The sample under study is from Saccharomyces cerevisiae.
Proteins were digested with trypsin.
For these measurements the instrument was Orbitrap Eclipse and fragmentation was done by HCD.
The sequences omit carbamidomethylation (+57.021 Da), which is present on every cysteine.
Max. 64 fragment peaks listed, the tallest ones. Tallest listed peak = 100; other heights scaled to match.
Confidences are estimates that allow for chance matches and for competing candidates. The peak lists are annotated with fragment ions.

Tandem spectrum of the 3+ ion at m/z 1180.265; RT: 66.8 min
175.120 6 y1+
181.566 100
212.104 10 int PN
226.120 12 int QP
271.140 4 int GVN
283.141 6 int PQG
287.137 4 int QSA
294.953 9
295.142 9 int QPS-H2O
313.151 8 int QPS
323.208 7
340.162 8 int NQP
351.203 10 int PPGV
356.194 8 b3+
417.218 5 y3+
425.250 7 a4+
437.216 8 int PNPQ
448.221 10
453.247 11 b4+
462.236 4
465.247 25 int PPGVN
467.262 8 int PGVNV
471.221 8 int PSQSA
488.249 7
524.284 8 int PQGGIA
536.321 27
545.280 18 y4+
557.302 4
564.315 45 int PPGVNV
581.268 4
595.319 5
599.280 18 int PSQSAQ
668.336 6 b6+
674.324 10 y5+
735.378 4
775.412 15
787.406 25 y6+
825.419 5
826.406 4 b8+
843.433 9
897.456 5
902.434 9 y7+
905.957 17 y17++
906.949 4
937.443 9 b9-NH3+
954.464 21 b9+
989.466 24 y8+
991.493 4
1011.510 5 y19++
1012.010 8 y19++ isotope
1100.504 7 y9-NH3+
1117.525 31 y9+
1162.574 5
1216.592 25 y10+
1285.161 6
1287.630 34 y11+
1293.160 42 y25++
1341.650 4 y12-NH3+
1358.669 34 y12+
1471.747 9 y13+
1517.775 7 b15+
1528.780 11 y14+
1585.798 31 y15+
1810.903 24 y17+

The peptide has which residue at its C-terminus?
Arginine, i.e. R.

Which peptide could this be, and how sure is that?
LNQPSQSAQPPGVNVPNPQGGIAAVQSDLEQNQR - 0.99

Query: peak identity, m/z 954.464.
Assignment for m/z 954.464: b9+, i.e. the first 9 residues (LNQPSQSAQ), charge 1+.

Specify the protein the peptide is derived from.
General negative regulator of transcription subunit 1 (CDC39, P25655), residues 1332 to 1365.

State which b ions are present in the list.
b3, b4, b6, b8, b9 and b15.

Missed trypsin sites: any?
Zero missed sites.